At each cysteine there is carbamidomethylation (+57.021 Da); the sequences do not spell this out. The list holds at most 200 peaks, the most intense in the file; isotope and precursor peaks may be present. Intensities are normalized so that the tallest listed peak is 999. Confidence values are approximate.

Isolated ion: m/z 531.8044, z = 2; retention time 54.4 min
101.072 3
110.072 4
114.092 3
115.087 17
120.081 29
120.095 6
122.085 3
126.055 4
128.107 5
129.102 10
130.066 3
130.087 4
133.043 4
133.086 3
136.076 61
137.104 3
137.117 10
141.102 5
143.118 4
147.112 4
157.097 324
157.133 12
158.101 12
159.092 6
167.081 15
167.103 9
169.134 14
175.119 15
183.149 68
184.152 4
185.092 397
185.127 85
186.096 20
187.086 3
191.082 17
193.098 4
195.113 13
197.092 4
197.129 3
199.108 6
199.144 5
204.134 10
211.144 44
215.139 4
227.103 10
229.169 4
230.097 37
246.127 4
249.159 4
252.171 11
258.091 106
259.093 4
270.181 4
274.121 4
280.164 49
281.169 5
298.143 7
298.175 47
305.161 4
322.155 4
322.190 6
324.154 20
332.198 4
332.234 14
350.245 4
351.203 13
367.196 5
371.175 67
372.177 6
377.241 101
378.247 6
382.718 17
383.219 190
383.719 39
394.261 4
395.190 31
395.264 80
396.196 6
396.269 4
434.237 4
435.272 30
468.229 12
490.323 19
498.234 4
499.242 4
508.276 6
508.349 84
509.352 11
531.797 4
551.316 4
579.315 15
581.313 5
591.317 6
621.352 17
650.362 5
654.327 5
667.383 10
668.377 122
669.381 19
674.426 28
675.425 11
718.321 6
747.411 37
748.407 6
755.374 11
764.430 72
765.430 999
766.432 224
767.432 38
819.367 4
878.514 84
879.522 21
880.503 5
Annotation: 185.13 y1, 395.26 y3, 508.35 y4, 668.38 y5, 765.43 y6, 383.22 y6^2, 878.51 y7, 185.09 b2, 298.18 b3, 167.08 b2-18, 280.16 b3-18, 157.10 a2, 270.18 a3, 183.15 int. PI-28, 211.14 int. PI, 230.10 int. PC-28, 246.13 int. CL-28, 258.09 int. PC, 274.12 int. CL, 371.18 int. IPC, 468.23 int. PIPC, 581.31 int. PIPCL, 133.04 C(cam) immonium, 158.10 a2 M+1, 184.15 int. PI-28 M+1, 186.10 b2 M+1, 259.09 int. PC M+1, 281.17 b3-18 M+1, 372.18 int. IPC M+1, 383.72 y6^2 M+1, 396.27 y3 M+1, 509.35 y4 M+1, 669.38 y5 M+1, 766.43 y6 M+1, 767.43 y6 M+2, 879.52 y7 M+1
Peptide: SPIPCLPLR(+10.01) (99%)
Calculated mass: 1061.5931 Da
Bonds covered: 6 of 8
Source protein: Lethal(3)malignant brain tumor-like protein 3 (L3MBTL3, Q96JM7)
Organism: Homo sapiens
Order not fixed by the main ion series: S1-P2, P7-L8

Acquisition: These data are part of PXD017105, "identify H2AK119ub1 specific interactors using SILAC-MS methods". The origin of the sample is Homo sapiens. For digestion, trypsin was used. Mass spectrometer Q Exactive, fragmentation HCD.